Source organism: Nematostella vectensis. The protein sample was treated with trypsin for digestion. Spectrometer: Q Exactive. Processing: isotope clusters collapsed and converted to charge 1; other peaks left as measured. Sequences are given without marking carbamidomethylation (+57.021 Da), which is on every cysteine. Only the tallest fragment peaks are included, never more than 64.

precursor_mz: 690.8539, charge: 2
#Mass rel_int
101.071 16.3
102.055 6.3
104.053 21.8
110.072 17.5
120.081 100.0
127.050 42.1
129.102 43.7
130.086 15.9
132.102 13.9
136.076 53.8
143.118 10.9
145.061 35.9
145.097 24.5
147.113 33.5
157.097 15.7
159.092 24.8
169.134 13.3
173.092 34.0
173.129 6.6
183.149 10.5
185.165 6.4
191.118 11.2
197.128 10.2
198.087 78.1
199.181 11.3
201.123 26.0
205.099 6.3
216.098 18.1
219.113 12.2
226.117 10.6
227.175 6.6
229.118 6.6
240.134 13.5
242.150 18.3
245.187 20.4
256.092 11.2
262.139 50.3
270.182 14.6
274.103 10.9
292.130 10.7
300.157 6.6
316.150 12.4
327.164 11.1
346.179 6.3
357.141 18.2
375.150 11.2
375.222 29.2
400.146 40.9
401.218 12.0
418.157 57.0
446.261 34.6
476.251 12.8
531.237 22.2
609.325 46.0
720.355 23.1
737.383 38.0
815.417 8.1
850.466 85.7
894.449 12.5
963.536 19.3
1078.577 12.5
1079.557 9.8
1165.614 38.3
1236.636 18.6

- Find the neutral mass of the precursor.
  1379.693 Da; that is (m/z − 1.00728) times 2.

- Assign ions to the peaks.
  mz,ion
147.113,y_1 +K
262.139,y_2 +D
375.222,y_3 +L
446.261,y_4 +A
609.325,y_5 +Y
737.383,y_6 +Q
850.466,y_7 +I
963.536,y_8 +I
1078.577,y_9 +D
1165.614,y_10 +S
1236.636,y_11 +A
145.061,b_1 +[+43.0058]-T
216.098,b_2 +A
418.157,b_4 +SD
531.237,b_5 +I
129.102,y_1-H2O
130.086,y_1-NH3
720.355,y_6-NH3
198.087,b_2-H2O
400.146,b_4-H2O
199.181,int. II-CO
201.123,int. DI-CO
227.175,int. II
229.118,int. DI
242.150,int. IQ
256.092,int. ASD-H2O
274.103,int. ASD
292.130,int. QY
300.157,int. ALD
316.150,int. SDI
476.251,int. IQYA
101.071,imm(Q)
136.076,imm(Y)

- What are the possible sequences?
  - [+43.0058]-TASDIIQYALDK (prob. 90%)

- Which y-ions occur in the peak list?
  y1, y2, y3, y4, y5, y6, y7, y8, y9, y10 and y11.

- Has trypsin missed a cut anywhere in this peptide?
  Zero missed sites.

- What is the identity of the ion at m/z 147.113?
  Identity of m/z 147.113: y_1 - the last residue (K), charge 1+.